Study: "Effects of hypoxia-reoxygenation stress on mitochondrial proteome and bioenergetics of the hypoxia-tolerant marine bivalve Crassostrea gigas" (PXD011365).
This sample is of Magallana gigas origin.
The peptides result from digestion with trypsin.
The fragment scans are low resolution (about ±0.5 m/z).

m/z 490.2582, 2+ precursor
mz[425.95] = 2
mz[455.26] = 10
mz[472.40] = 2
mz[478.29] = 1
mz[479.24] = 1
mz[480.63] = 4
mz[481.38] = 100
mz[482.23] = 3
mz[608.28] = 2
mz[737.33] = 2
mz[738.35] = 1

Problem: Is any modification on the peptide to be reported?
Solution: Modifications to report: none.

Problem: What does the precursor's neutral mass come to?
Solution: A neutral mass of 978.502 Da follows from (m/z − 1.00728) × 2.

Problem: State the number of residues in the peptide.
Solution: It contains 8 residues.

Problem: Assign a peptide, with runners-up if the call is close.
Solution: ELEEGFKK [confident, 99%]

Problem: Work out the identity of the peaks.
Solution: 737.33 y6 | 425.95 y7++ | 481.38 p-H2O++ | 738.35 y6 M+1

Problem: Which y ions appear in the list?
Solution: y6 and y7.

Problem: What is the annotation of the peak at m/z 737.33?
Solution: What appears at m/z 737.33 is y6, namely the last 6 residues (EEGFKK), charge 1+.